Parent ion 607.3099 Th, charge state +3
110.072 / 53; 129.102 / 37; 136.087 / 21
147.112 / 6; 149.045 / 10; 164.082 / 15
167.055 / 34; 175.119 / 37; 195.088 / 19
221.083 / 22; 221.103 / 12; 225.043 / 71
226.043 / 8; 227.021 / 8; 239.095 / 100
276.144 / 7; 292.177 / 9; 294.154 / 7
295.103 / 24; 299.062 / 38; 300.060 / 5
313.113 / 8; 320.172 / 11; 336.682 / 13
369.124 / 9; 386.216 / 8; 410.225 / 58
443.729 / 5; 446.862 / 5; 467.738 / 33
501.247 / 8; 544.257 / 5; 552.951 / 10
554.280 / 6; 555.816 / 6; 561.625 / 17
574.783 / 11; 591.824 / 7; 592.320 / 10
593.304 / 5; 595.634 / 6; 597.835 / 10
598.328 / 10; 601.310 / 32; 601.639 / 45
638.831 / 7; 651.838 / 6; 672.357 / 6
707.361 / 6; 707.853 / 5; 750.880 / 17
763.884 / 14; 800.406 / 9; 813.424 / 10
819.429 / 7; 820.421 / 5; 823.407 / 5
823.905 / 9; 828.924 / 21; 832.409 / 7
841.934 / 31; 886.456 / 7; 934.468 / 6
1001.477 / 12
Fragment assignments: {"y1 +R": 175.119, "y8^2+": 410.225, "y9 +D": 934.468, "y9^2+": 467.738, "y11^2+ +VD": 574.783, "y12^2+ +K": 638.831, "y13^2+ +H": 707.361, "y14^2+ +S": 750.880, "y15^2+ +V": 800.406, "y16^2+ +G": 828.924, "y16^3+": 552.951, "b1 +(+26.02)-H": 164.082, "b2 +G": 221.103, "b3 +V": 320.172, "b5 +SH": 544.257, "b6 +K": 672.357, "b6^2+": 336.682, "b7^2+ +V": 386.216, "b8 +D": 886.456, "b8^2+": 443.729, "b9 +D": 1001.477, "b9^2+": 501.247, "b16^2+": 823.407, "a1": 136.087, "a3": 292.177, "precursor-18^3+": 601.310, "precursor-17^3+": 601.639, "H immonium": 110.072, "b16^2+ iso1": 823.905}
Call: (+26.02)-HGVSHKVDDSSGSIGRR
Confidence: 70%
Competing matches: n/a

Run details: Organism of origin: Homo sapiens. Experimental condition: strain: LN308 glioblastoma cell line; material: conditioned medium (secretome); medium: serum-free DMEM; extract: ethanol-precipitated proteins, tryptic digest. Proteins were digested with trypsin. MS2 spectra: HCD, acquired on Q Exactive.